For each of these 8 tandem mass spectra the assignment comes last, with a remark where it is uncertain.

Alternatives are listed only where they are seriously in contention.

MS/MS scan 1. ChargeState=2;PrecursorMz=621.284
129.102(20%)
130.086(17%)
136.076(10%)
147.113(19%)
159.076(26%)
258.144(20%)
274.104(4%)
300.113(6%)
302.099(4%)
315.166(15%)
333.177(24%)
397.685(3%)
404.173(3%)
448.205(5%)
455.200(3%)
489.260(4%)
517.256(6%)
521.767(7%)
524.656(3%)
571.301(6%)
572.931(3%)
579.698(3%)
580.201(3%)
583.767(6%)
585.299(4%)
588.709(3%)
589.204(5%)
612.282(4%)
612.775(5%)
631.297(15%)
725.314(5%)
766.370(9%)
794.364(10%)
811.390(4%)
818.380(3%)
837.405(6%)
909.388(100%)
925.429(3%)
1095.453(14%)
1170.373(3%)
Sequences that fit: {"C(cam)RSINYDE(cam)K": "strong"}
Modified residues: carbamidomethylation on C1 and carbamidomethylation on E8
Monoisotopic mass: 1240.5506 Da
Cleavages seen: 7 of 8
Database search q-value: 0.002
Neutral mass: 1240.553 Da
Peaks accounted for:
y1-18: 129.102
y1-17: 130.086
Y immonium: 136.076
y1: 147.113
internal DE(cam)-28: 274.104
b2-17: 300.113
internal DE(cam): 302.099
y2-18: 315.166
y2: 333.177
b6^2+: 397.685
b3: 404.173
y3: 448.205
b7^2+: 455.200
a4: 489.260
b4: 517.256
precursor-18^2+: 612.282
precursor-17^2+: 612.775
b5: 631.297
y5: 725.314
a6: 766.370
b6: 794.364
b7: 909.388
y7: 925.429
b8: 1095.453

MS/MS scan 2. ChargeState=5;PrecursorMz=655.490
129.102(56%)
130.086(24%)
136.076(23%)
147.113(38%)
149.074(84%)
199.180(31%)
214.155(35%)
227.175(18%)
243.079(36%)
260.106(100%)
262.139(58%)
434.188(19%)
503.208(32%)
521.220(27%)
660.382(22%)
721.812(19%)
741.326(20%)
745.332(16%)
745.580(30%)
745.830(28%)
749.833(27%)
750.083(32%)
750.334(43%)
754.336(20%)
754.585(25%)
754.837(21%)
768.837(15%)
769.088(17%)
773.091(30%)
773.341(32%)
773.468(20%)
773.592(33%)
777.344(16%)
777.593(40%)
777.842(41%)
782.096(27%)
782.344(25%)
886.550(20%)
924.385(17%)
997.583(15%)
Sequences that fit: {"MQILVERFKPYC(cam)NFDKYDEDHSGDDK plus an aluminium ion in place of three protons (+23.958 Da), site not determined": "weak"}
Neutral mass: 3272.414 Da
Peaks accounted for:
y1-18: 129.102
y1-17: 130.086
Y immonium: 136.076
y1: 147.113
b2-17: 243.079
b2: 260.106
y2: 262.139
y4: 434.188
y5-18: 503.208
y5: 521.220

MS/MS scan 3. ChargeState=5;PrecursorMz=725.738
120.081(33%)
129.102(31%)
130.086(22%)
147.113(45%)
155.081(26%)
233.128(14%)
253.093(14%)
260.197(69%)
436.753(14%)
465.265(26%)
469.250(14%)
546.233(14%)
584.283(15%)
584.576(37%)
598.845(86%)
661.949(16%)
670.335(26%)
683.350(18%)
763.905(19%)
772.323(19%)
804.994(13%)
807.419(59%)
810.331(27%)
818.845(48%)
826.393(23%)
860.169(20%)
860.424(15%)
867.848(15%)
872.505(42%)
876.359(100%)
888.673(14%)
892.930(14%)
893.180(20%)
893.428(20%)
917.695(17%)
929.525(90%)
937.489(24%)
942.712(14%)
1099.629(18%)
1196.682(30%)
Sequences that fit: {"DPQQEDFLQGRMPGNPYSSNEPGIGPLMRDIK, carrying a potassium ion in place of a proton (+37.956 Da) at an undetermined site": "weak"}
Neutral mass: 3623.654 Da
Peaks accounted for:
F immonium: 120.081
y1-18: 129.102
y1-17: 130.086
y1: 147.113
internal PG: 155.081
y2: 260.197
y7^2+: 436.753
y8^2+: 465.265
y11^2+: 598.845
y14^2+: 763.905
y15^2+: 807.419
b14-18^2+: 810.331
b15-17^2+: 867.848
y7: 872.505
b15^2+: 876.359
y8: 929.525
y10: 1099.629
y11: 1196.682

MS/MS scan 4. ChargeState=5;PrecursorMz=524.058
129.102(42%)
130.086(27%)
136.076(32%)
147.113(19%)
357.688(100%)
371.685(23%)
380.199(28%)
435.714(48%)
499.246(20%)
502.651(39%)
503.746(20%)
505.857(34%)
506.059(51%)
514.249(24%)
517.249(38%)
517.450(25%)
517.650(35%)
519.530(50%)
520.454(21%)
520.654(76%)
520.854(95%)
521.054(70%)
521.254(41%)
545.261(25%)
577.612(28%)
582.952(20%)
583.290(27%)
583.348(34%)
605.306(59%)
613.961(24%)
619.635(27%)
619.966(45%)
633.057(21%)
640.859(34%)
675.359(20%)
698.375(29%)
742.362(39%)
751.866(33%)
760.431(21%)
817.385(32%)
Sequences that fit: {"ADRVYHQLMGHRPQLENLLC(cam)K with a calcium ion in place of two protons (+37.947 Da) (unlocalised)": "weak"}
Neutral mass: 2615.254 Da
Peaks accounted for:
y1-18: 129.102
y1-17: 130.086
Y immonium: 136.076
y1: 147.113
b6^2+: 371.685
b7^2+: 435.714
precursor-18^5+: 520.454
precursor-17^5+: 520.654
precursor-17^5+ 13C: 520.854
precursor-17^5+ 13C2: 521.054
precursor-17^5+ 13C3: 521.254
y13^3+: 545.261
y14^3+: 582.952
y14^3+ 13C: 583.290
b5: 605.306
b6: 742.362
y12^2+: 751.866
y13^2+: 817.385

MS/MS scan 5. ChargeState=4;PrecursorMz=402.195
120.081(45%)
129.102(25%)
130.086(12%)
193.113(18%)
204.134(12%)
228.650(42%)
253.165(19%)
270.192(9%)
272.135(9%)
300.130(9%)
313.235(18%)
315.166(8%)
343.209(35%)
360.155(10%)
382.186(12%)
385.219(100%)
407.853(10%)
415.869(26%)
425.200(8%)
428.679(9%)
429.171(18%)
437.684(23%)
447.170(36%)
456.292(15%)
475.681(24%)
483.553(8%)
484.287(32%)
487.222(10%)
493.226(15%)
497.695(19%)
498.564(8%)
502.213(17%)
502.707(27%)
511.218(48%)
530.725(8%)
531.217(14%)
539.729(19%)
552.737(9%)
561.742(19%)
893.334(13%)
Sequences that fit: {"IRDVTFLFNEEGK plus a calcium ion in place of two protons (+37.947 Da), site not determined": "strong"}
Neutral mass: 1604.751 Da
Peaks accounted for:
F immonium: 120.081
y1-18: 129.102
y1-17: 130.086
b3^2+: 193.113
y2: 204.134
b2-17: 253.165
b2: 270.192
internal RD: 272.135
y3-18: 315.166
b3: 385.219
y7-18^2+: 428.679
y7-17^2+: 429.171
y7^2+: 437.684
a4: 456.292
b4: 484.287
y8-18^2+: 502.213
y8-17^2+: 502.707
y8^2+: 511.218
y9-18^2+: 552.737
y9^2+: 561.742

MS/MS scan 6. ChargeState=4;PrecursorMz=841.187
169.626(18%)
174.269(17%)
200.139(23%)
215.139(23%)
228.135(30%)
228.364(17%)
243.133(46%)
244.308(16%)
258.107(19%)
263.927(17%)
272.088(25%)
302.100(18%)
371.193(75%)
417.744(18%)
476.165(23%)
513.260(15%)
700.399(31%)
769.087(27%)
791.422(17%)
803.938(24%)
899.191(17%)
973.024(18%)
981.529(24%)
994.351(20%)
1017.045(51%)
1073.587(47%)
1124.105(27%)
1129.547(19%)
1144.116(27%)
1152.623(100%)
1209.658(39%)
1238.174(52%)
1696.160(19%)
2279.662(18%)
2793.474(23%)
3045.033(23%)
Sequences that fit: {"LEQVSSDEGIGTLAENLLEALREH(cam)PDVNKK": "very weak", "LEQVSSDEGIGTLAENLLE(cam)ALREHPDVNKK": "very weak", "LEQVSSDEGIGTLAENLLEALRE(cam)HPDVNKK": "very weak", "LEQVSSDEGIGTLAE(cam)NLLEALREHPDVNKK": "very weak"}
Localization is not certain.
Neutral mass: 3360.719 Da
Peaks accounted for (best match):
internal QV-28: 200.139
a2: 215.139
internal QV: 228.135
b2: 243.133
internal EQ: 258.107
internal DEG: 302.100
b3: 371.193
y6: 700.399
y16-17^2+: 973.024
y16^2+: 981.529
y17^2+: 1017.045
y18^2+: 1073.587
y19^2+: 1124.105
y20-17^2+: 1144.116
y20^2+: 1152.623

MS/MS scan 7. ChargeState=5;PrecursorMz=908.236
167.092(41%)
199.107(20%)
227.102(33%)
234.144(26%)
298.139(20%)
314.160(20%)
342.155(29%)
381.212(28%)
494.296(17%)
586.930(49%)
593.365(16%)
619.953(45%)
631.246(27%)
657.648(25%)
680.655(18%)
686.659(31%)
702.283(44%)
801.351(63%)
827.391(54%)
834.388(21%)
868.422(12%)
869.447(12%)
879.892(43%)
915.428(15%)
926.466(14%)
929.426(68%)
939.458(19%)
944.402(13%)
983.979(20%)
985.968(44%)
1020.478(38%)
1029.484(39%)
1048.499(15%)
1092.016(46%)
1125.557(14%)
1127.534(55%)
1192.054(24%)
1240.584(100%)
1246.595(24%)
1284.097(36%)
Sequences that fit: {"H(cam)FSSDAVPHPRFYC(cam)VLSPEASEDDLNRLDSVAC(cam)DVLFSK": "very weak", "(cam)-HFSSDAVPHPRFYC(cam)VLSPEASEDDLNRLDSVAC(cam)DVLFSK": "very weak"}
Localization is not certain.
Neutral mass: 4536.144 Da
Peaks accounted for (best match):
a1: 167.092
internal PE-28: 199.107
internal PE: 227.102
y2: 234.144
internal PEA: 298.139
a2: 314.160
b2: 342.155
y3: 381.212
y4: 494.296
b14^3+: 586.930
y5: 593.365
b15^3+: 619.953
b5: 631.246
b16^3+: 657.648
b17^3+: 686.659
b6: 702.283
b7: 801.351
y22^3+: 827.391
y7: 868.422
b14^2+: 879.892
y16^2+: 926.466
b15^2+: 929.426
y8: 939.458
y17^2+: 983.979
b16^2+: 985.968
b17-18^2+: 1020.478
b17^2+: 1029.484
y18^2+: 1048.499
y19^2+: 1092.016
y10: 1125.557
y20^2+: 1127.534
y21^2+: 1192.054
y11: 1240.584
y23^2+: 1284.097

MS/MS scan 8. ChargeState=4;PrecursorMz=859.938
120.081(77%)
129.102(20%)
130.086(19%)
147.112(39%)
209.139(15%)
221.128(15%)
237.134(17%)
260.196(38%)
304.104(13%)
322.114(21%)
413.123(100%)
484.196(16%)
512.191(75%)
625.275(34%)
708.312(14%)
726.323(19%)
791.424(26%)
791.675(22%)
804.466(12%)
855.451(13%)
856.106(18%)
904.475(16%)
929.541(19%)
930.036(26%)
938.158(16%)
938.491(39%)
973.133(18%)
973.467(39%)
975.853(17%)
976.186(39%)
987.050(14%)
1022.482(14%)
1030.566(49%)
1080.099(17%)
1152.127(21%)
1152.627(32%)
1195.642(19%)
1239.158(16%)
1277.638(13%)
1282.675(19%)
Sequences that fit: {"DC(cam)HVLTFSSSGSVSDHLVLH(cam)PQLATGNFIIK": "weak", "DC(cam)HVLTFSSSGSVSDH(cam)LVLHPQLATGNFIIK": "very weak"}
Localization is not certain.
Neutral mass: 3435.723 Da
Peaks accounted for (best match):
F immonium: 120.081
y1-18: 129.102
y1-17: 130.086
y1: 147.112
internal HV-28: 209.139
internal HV: 237.134
y2: 260.196
b3: 413.123
a4: 484.196
b4: 512.191
b5: 625.275
b6-18: 708.312
b6: 726.323
y14^2+: 804.466
y24^3+: 855.451
y25^3+: 904.475
y16^2+: 929.541
y16^2+ 13C: 930.036
y26^3+: 938.158
y26^3+ 13C: 938.491
b27^3+: 973.133
b27^3+ 13C: 973.467
y27^3+: 975.853
y27^3+ 13C: 976.186
y17^2+: 987.050
y18^2+: 1030.566
y19^2+: 1080.099
y21^2+: 1152.127
y21^2+ 13C: 1152.627
y22^2+: 1195.642
y23^2+: 1239.158
y24^2+: 1282.675

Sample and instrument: Proteolytic enzyme: trypsin. Note that the data were acquired on Orbitrap Exploris 480 with HCD fragmentation.